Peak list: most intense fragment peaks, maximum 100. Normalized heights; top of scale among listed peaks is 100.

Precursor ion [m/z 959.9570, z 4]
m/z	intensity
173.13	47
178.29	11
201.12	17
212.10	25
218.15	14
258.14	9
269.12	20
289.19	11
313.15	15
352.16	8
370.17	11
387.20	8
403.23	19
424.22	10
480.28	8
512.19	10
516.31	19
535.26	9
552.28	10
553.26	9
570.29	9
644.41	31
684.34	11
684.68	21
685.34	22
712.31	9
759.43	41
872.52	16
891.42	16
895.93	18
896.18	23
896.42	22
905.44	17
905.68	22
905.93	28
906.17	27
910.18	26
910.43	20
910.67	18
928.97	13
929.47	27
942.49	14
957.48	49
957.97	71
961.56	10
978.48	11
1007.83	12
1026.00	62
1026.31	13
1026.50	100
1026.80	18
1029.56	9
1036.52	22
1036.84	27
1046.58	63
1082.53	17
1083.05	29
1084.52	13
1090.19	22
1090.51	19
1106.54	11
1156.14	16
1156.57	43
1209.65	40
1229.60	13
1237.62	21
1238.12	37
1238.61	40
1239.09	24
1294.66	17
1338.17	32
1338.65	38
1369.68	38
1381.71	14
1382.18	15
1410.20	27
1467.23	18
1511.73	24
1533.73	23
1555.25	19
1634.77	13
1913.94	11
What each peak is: {"173.13": "a2", "201.12": "b2", "212.10": "internal-PN", "218.15": "y2", "258.14": "b3", "269.12": "internal-GPN", "289.19": "y3", "313.15": "internal-PNT", "370.17": "internal-GPNT", "403.23": "y4", "424.22": "internal-LYF", "480.28": "y9^2", "516.31": "y5", "552.28": "b6-18", "553.26": "b6-17", "570.29": "b6", "644.41": "y6", "684.68": "y18^3", "685.34": "y12^2", "712.31": "b7-18", "759.43": "y7", "872.52": "y8", "929.47": "y16^2", "957.97": "y17^2", "978.48": "y26^3", "1026.50": "y18^2", "1029.56": "y10-17", "1036.52": "y28^3", "1046.58": "y10", "1083.05": "y19^2", "1156.57": "y20^2", "1209.65": "y11", "1229.60": "y21-17^2", "1238.12": "y21^2", "1294.66": "y22^2", "1338.17": "y23^2", "1369.68": "y12", "1410.20": "y25^2", "1467.23": "y26^2"}
Likeliest peptide: SLGPNTC[Carbamidomethyl]SSNGSSLYFIHGPN[Deamidated]LYC[Carbamidomethyl]YSSIDKLNAAK
How sure: very low, 35%
Lower-ranked matches: SLGPNTC[Carbamidomethyl]SSNGSSLYFIHGPNLYC[Carbamidomethyl]YSSIDKLNAAK isolated at M+1 (very low, 20%); SLGPNTC[Carbamidomethyl]SSN[Deamidated]GSSLYFIHGPNLYC[Carbamidomethyl]YSSIDKLNAAK (very low, 10%); other (very low, 35%)
Observed mass: 3835.799 Da

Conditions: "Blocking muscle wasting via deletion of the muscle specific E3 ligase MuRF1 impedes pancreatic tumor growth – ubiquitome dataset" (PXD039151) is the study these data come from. The material is from Mus musculus. Sample details: material: tibialis anterior muscle (pooled); extract: diGly (K-ε-GG) ubiquitin remnant peptide enrichment. The digesting enzyme was trypsin. Data were collected with HCD fragmentation on Orbitrap Fusion Lumos.